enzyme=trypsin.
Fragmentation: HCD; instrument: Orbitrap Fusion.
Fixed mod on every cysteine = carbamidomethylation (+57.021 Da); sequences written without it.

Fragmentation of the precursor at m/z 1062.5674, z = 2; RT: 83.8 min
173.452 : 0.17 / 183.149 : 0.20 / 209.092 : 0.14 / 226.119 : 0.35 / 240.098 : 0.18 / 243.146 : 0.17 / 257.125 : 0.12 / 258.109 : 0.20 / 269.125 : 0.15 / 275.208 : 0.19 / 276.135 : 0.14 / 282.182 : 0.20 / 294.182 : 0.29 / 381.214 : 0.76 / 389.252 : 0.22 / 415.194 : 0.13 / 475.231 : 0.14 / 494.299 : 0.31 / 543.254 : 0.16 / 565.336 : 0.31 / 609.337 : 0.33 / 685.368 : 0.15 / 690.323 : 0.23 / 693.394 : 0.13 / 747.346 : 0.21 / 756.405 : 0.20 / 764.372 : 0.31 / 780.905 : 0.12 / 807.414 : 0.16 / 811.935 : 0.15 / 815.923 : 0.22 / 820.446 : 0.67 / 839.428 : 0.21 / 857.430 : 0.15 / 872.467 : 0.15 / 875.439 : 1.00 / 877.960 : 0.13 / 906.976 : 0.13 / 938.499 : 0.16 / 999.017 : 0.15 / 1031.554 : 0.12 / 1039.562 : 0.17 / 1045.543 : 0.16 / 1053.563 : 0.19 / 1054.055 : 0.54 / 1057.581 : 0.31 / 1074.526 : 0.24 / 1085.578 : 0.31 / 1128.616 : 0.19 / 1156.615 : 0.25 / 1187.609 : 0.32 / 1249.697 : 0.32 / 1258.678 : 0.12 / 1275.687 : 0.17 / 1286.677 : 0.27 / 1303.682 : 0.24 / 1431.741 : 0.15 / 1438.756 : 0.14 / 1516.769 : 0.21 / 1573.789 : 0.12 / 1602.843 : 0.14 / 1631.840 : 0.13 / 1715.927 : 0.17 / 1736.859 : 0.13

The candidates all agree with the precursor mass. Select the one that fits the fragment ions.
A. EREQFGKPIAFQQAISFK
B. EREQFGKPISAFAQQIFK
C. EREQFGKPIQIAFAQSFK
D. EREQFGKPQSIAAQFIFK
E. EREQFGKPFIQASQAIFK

Pick A, EREQFGKPIAFQQAISFK. How many b and y ions does each candidate match? 18 for A, 9 for B, 11 for C, 7 for D and 9 for E.

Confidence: 0.99
Peak identities:
int EQ-H2O	240.098
int QQ	257.125
int EQ	258.109
b2-NH3	269.125
int QF	276.135
int PIA	282.182
y2	294.182
y3	381.214
b3	415.194
int AFQQ	475.231
y4	494.299
b4	543.254
y5	565.336
int PIAFQQ	685.368
b5	690.323
y6	693.394
b6	747.346
b14-NH3²⁺	807.414
b14²⁺	815.923
b7-H2O	857.430
b15²⁺	872.467
b7	875.439
b16-H2O²⁺	906.976
y9	1039.562
precursor-H2O²⁺	1053.563
precursor-NH3²⁺	1054.055
a9	1057.581
b9	1085.578
a10	1128.616
b10	1156.615
y11	1249.697
a11	1275.687
b11	1303.682
b12	1431.741